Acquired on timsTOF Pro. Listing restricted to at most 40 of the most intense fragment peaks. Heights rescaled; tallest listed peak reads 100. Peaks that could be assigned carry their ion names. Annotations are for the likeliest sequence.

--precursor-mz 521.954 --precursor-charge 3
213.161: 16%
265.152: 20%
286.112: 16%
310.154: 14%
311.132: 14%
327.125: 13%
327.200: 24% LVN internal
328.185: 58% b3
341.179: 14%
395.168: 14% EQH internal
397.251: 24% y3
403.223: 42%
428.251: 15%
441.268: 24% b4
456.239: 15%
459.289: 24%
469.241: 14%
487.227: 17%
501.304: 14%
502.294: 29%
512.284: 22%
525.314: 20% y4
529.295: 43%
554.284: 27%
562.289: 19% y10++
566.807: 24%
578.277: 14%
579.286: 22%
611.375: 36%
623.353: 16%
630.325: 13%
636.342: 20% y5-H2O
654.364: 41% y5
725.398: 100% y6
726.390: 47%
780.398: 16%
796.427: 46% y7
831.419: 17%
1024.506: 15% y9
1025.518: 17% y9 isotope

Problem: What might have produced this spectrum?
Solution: {"IDVLVNNAAEQHLK": "almost certain, 99%"}

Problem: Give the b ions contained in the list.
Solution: b3 and b4.

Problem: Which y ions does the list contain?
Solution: y3, y4, y5, y6, y7, y9 and y10.